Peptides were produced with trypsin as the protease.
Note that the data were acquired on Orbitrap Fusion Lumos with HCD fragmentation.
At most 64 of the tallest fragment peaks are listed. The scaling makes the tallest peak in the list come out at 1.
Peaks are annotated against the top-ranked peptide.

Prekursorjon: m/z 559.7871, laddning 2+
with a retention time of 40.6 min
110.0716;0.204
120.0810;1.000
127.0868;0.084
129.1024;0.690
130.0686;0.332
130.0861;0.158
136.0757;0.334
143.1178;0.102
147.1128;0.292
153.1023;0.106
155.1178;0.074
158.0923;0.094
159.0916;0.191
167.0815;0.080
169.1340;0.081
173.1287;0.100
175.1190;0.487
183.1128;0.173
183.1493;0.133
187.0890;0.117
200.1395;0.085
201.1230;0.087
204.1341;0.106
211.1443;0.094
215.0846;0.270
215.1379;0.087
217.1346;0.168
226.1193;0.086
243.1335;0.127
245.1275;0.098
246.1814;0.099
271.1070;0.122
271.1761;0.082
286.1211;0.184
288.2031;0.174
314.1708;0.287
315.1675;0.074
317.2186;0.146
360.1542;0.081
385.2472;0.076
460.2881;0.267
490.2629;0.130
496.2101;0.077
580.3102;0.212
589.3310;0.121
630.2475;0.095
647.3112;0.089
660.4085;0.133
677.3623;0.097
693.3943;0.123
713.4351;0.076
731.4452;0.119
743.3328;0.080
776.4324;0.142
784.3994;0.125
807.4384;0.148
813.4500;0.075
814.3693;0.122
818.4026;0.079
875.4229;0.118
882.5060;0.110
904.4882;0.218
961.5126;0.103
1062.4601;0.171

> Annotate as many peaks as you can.
175.12 [y1 +R], 288.20 [y2 +L], 580.31 [y4 +YE], 693.39 [y5 +I], 807.44 [y6 +N], 904.49 [y7 +P], 961.51 [y8 +G], 215.08 [b2 +[+26.0157]-MG], 158.09 [y1-NH3], 271.18 [y2-NH3], 130.07 [a1], 187.09 [a2], 136.08 [imm Y]

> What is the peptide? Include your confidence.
{"[+26.0157]-MGPNIYELR": "fairly confident, 85%"}

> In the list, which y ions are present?
y1, y2, y4, y5, y6, y7 and y8.

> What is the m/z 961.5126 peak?
m/z 961.5126 represents y8, namely the last 8 residues (GPNIYELR), charge 1+.

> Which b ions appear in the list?
b2.

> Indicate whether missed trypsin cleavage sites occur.
The peptide contains none.